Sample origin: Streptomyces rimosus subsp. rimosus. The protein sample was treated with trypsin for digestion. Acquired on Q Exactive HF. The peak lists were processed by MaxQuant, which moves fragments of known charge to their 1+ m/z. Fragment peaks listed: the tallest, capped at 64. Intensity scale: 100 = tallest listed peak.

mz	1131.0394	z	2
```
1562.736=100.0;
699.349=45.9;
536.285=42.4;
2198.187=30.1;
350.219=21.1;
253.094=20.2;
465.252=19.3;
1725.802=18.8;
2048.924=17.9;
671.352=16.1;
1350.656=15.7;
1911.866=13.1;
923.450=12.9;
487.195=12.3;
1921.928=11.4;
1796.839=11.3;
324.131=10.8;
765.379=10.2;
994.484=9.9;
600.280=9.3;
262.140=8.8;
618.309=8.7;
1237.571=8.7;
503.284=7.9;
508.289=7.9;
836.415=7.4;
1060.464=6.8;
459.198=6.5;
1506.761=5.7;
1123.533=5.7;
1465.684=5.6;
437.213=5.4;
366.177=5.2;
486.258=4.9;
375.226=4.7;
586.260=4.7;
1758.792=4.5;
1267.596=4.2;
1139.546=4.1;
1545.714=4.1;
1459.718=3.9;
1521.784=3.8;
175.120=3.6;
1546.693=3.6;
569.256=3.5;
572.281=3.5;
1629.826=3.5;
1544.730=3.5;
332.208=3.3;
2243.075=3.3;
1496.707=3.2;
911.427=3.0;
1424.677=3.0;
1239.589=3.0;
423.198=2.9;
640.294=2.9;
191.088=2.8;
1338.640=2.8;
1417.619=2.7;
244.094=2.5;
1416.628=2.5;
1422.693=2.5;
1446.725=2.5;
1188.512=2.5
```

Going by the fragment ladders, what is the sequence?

From precursor m/z 1131.0394 and charge 2+, the neutral mass comes to 2260.064 Da.

The y series goes from the C-terminus, and its starting value is water plus a proton (19.018):
y2 262.140: +243.122 = a gap that may be D + K, or R + S (this step gives no order)
y3 375.226: +113.086 = L/I
y4 503.284: +128.058 = Q
y5 618.309: +115.025 = D
y6 765.379: +147.070 = F
y7 836.415: +71.036 = A
y8 923.450: +87.035 = S
y9 994.484: +71.034 = A
y10 1123.533: +129.049 = E
y11 1237.571: +114.038 = N
y12 1350.656: +113.085 = L/I
y13 1465.684: +115.028 = D
y14 1562.736: +97.052 = P
y15 1725.802: +163.066 = Y
y16 1796.839: +71.037 = A
y17 1911.866: +115.027 = D
y18 2048.924: +137.058 = H
The last y ion falls 212.15 short of MH+, which corresponds to a gap that may be L/I + V (this step gives no order)

Take a proton (1.007) as the start and read the b series from the N-terminus:
b ion 350.219: +349.212 = a gap that this step does not resolve
b ion 465.252: +115.033 = D
b ion 536.285: +71.033 = A
b ion 699.349: +163.064 = Y
b ion 911.427: +212.078 = a gap that may be D + P (this step gives no order)
b ion 1267.596: +356.169 = a gap that this step does not resolve
b ion 1338.640: +71.044 = A
b ion 1496.707: +158.067 = a gap that may be A + S, or G + T (this step gives no order)
b ion 1758.792: +262.085 = a gap that may be D + F, or M + M (this step gives no order)

These steps get as far as <gap 212.15>HDAYPDLNEASAFDQL<gap 243.122>, leaving the gaps open. Read L as L or I.

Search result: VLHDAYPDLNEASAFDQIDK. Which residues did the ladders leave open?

VL accounts for the 212.15 gap (calc. 212.152).
DK accounts for the 243.122 gap (calc. 243.122).
Peptide mass: 2260.065 Da (calculated).

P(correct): 99%
What each peak is: 244.094 = internal-NE; 253.094 = internal-HD; 262.140 = y2; 324.131 = internal-HDA; 332.208 = b3-18; 350.219 = b3; 366.177 = internal-LHD; 375.226 = y3; 437.213 = internal-LHDA; 465.252 = b4; 486.258 = y4-17; 487.195 = internal-HDAY; 503.284 = y4; 508.289 = a5; 536.285 = b5; 569.256 = internal-PDLNE; 618.309 = y5; 640.294 = internal-PDLNEA; 671.352 = a6; 699.349 = b6; 765.379 = y6; 836.415 = y7; 911.427 = b8; 923.450 = y8; 994.484 = y9; 1123.533 = y10; 1237.571 = y11; 1267.596 = b11; 1338.640 = b12; 1350.656 = y12; 1465.684 = y13; 1496.707 = b14; 1544.730 = y14-18; 1545.714 = y14-17; 1562.736 = y14; 1725.802 = y15; 1758.792 = b16; 1796.839 = y16; 1911.866 = y17; 2048.924 = y18